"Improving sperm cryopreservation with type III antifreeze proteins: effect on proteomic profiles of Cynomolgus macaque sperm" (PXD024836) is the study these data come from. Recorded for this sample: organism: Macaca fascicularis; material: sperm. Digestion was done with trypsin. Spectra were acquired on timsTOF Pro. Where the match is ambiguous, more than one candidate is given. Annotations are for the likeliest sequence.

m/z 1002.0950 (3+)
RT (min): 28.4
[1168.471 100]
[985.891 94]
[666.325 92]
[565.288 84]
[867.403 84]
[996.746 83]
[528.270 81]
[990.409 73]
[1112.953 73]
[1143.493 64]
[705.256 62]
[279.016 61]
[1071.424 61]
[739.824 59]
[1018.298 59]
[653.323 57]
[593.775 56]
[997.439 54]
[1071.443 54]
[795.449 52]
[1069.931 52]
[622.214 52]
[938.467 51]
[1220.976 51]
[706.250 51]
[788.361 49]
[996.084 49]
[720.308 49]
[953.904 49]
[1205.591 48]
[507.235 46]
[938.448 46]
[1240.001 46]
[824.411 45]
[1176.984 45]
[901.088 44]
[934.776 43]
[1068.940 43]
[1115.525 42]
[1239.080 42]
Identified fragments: 565.288 (y5), 867.403 (y8), 938.448 (y9), 528.270 (b4), 507.235 (b8++), 788.361 (b13++), 953.904 (b16++), 1112.953 (b19++), 1176.984 (b20++), 1168.471 (b20-NH3++), 996.084 (p-H2O+++)
Putative IDs:
- LREEC(cam)PLDTSLC(cam)TDTN(deam)C(cam)ASQSTTSTR	tentative, 45%
- LREEC(cam)PLDTSLC(cam)TDTNC(cam)ASQSTTSTR isolated at M+1	speculative, 25%
Neutral mass: 3003.263 Da